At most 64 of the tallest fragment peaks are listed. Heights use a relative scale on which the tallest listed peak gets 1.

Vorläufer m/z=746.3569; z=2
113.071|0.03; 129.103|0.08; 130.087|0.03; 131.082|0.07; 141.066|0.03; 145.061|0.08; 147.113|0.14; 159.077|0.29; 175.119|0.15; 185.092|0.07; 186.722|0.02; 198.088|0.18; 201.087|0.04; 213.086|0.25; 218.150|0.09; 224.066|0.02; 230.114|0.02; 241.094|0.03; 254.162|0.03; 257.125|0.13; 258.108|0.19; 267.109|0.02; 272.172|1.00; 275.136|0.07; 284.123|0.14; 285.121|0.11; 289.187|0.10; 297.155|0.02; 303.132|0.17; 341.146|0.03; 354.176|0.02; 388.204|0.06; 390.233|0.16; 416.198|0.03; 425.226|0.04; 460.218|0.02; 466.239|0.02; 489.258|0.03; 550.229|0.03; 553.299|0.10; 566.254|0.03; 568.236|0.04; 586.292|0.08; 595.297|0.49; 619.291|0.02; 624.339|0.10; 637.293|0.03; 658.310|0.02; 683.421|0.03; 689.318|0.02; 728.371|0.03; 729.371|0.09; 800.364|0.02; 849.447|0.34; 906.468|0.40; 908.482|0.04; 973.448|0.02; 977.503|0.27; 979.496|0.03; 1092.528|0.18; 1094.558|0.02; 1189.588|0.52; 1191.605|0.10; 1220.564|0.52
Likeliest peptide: GTGSPDAGPQAYTAAK
Confidence: near certain
Close rivals: none
PTMs: none; Elemental formula: C63H98N18O24; Calculated mass: 1490.7001 Da; Matched intensity: 63%; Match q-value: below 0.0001; Protein: Dehydrogenase (FRAAL0356, Q0RTR6); Neutral mass: 1490.699 Da
Marked peaks:
113.071|0.03 <?>; 129.103|0.08 <y1-18>; 130.087|0.03 <y1-17>; 131.082|0.07 <a2>; 141.066|0.03 <b2-18>; 145.061|0.08 <int(GS)>; 147.113|0.14 <y1>; 159.077|0.29 <b2>; 175.119|0.15 <?>; 185.092|0.07 <int(SP)>; 186.722|0.02 <?>; 198.088|0.18 <b3-18>; 201.087|0.04 <?>; 213.086|0.25 <int(PD)>; 218.150|0.09 <y2>; 224.066|0.02 <?>; 230.114|0.02 <?>; 241.094|0.03 <?>; 254.162|0.03 <?>; 257.125|0.13 <?>; 258.108|0.19 <?>; 267.109|0.02 <?>; 272.172|1.00 <?>; 275.136|0.07 <a4>; 284.123|0.14 <int(PDA)>; 285.121|0.11 <b4-18>; 289.187|0.10 <y3>; 297.155|0.02 <int(PQA)>; 303.132|0.17 <b4>; 341.146|0.03 <int(PDAG)>; 354.176|0.02 <int(AGPQ)>; 388.204|0.06 <?>; 390.233|0.16 <y4>; 416.198|0.03 <?>; 425.226|0.04 <y8^2>; 460.218|0.02 <int(PQAY)>; 466.239|0.02 <?>; 489.258|0.03 <y10^2>; 550.229|0.03 <?>; 553.299|0.10 <y5>; 566.254|0.03 <int(PDAGPQ)>; 568.236|0.04 <b7-18>; 586.292|0.08 <y12-18^2>; 595.297|0.49 <y12^2>; 619.291|0.02 <?>; 624.339|0.10 <y6>; 637.293|0.03 <?>; 658.310|0.02 <?>; 683.421|0.03 <?>; 689.318|0.02 <?>; 728.371|0.03 <?>; 729.371|0.09 <?>; 800.364|0.02 <?>; 849.447|0.34 <y8>; 906.468|0.40 <y9>; 908.482|0.04 <?>; 973.448|0.02 <?>; 977.503|0.27 <y10>; 979.496|0.03 <?>; 1092.528|0.18 <y11>; 1094.558|0.02 <?>; 1189.588|0.52 <y12>; 1191.605|0.10 <?>; 1220.564|0.52 <?>

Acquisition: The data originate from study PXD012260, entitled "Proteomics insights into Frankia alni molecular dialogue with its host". The sample was taken from Frankia alni ACN14a. Experimental condition: strain: ACN14a. Protease for the digest: trypsin. Run on Q Exactive.